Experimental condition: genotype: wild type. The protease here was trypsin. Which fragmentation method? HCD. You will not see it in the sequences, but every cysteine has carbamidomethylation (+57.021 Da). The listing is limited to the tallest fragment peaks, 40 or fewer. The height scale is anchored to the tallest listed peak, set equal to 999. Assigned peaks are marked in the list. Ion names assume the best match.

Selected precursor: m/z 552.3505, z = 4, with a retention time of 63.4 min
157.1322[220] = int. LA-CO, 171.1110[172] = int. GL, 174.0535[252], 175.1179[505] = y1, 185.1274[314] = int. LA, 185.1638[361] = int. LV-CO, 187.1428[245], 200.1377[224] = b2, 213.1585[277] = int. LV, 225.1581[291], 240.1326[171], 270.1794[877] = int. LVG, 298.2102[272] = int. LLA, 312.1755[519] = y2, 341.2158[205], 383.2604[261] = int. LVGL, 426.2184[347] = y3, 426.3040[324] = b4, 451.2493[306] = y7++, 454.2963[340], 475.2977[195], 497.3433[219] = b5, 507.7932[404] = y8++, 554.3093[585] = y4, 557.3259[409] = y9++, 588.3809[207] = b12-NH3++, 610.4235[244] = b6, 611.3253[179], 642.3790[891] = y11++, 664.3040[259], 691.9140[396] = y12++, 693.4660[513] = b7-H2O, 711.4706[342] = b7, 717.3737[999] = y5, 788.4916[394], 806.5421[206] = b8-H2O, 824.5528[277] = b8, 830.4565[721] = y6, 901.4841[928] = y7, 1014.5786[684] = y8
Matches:
  AKLLALTLVGLVLALYKNHR (99%)
Chemical formula: C104H180N28O24; Calculated monoisotopic mass: 2205.3725 Da; Backbone bonds with an ion: 16 of 19; Measured neutral mass: 2205.373 Da